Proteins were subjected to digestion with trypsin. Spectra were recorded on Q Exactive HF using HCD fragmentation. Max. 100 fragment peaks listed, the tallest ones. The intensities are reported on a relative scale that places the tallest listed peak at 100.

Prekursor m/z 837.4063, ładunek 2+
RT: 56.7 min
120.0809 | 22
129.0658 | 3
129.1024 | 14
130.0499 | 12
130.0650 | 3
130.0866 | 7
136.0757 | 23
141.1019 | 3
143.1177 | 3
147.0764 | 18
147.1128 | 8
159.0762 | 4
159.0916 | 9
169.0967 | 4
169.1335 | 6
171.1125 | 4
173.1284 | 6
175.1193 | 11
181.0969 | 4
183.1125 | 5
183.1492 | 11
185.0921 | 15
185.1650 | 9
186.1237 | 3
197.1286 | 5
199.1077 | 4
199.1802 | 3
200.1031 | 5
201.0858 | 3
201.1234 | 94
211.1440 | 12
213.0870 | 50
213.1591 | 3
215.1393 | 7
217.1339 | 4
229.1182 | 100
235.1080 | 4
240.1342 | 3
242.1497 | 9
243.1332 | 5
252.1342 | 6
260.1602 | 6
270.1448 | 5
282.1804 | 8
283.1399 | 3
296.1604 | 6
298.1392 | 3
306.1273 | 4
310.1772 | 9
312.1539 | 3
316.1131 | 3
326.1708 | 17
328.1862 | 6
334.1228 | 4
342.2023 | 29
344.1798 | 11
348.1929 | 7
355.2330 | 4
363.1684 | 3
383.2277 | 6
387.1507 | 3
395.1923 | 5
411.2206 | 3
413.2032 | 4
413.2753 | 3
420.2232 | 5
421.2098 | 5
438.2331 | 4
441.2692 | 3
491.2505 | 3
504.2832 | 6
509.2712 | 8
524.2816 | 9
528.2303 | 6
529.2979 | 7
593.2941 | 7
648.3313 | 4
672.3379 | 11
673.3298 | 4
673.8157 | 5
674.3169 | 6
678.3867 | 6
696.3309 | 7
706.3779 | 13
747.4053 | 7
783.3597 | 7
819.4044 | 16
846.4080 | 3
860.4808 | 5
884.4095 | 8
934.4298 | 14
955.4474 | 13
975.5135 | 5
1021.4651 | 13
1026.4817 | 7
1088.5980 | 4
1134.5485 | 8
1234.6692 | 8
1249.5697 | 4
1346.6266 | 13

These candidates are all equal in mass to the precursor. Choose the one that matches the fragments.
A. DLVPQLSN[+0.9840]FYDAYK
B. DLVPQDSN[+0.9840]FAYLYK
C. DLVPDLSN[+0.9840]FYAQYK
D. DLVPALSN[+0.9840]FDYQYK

Selected: C, DLVPDLSN[+0.9840]FYAQYK.

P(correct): 0.99
Fragment annotation: 147.11 (y1); 310.18 (y2); 438.23 (y3); 509.27 (y4); 672.34 (y5); 819.40 (y6); 934.43 (y7); 1021.47 (y8); 1134.55 (y9); 1249.57 (y10); 1346.63 (y11); 673.82 (y11^2); 229.12 (b2); 328.19 (b3); 129.10 (y1-H2O); 130.09 (y1-NH3); 420.22 (y3-H2O); 421.21 (y3-NH3); 201.12 (a2); 312.15 (internal VPD); 326.17 (internal PDL); 363.17 (internal YAQ); 413.20 (internal PDLS); 528.23 (internal PDLSN[+0.9840]); 120.08 (imm. F); 136.08 (imm. Y); 674.32 (y11^2 iso1)